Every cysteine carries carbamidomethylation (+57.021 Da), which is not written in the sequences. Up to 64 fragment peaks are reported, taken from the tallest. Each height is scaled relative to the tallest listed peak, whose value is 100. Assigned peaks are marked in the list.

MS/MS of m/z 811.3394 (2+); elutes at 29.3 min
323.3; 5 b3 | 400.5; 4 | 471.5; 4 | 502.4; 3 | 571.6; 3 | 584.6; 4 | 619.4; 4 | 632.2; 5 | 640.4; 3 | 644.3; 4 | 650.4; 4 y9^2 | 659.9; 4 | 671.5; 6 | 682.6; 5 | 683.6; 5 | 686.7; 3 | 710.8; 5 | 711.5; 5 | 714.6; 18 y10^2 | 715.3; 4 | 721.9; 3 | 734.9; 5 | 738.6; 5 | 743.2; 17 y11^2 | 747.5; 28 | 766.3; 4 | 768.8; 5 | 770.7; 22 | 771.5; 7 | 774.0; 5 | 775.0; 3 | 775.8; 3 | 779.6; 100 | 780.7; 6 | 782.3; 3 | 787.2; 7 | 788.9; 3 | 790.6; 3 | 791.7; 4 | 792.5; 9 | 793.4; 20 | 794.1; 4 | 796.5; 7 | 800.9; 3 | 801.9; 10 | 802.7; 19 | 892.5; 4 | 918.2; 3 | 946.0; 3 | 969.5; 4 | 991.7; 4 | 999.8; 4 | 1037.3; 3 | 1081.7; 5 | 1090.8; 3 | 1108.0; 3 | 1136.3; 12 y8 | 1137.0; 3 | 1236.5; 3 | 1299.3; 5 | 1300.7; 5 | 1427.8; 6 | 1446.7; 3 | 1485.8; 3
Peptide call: HGKYM[Oxidation]ACCLM[Oxidation]YR (0.98)
Modified residues: oxidation on M5 and oxidation on M10
Chemical formula: C67H104N20O19S4
Calculated mass: 1620.6669 Da
Intensity explained: 12%
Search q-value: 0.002
Protein match: Tubulin alpha chain (TB927.1.2340, Q4GYY5)
Location: 309-320
Species: Trypanosoma brucei
Neutral mass: 1620.664 Da
Residues whose order the peaks leave open: M5-R12

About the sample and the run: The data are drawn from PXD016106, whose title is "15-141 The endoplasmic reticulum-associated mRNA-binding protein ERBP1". Source species: Trypanosoma brucei. Experimental condition: material: bloodstream-form cells, affinity-purified protein complexes; extract: tandem affinity purification eluate. Digestion of the proteins employed trypsin. The mass spectrometer used was LTQ Orbitrap, with CID as the fragmentation method. Fragment masses are of low resolution, good to about 0.5 m/z.